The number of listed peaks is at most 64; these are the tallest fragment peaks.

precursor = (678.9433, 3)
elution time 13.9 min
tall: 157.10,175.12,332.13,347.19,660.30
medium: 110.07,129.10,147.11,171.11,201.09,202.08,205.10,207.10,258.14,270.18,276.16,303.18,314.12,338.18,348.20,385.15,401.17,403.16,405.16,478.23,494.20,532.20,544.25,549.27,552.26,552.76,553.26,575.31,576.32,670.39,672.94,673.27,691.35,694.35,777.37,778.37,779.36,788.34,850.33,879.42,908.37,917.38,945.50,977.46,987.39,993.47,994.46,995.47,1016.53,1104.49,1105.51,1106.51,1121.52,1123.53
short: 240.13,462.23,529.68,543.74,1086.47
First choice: SNEESSEEKGPEVQEYR plus a calcium ion in place of two protons (+37.947 Da), site not determined
Match probability: 40%
Competing matches: another sequence or form (prob. 60%)
Assignments: y1 = 175.12; b2 = 202.08; y2 = 338.18; b9 2+ = 529.68; prec-H2O 3+ = 672.94; prec-NH3 3+ = 673.27; y5 = 694.35; y13 2+ = 788.34; y15-H2O 2+ = 908.37; y15 2+ = 917.38; y8 = 977.46

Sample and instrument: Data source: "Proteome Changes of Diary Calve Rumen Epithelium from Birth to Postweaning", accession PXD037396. The sample was sourced from Bos taurus. Sample conditions: strain: Holstein; material: rumen epithelium. Enzymatic digestion was performed using trypsin. The peptide ions were fragmented by HCD; the mass spectrometer was Q Exactive HF.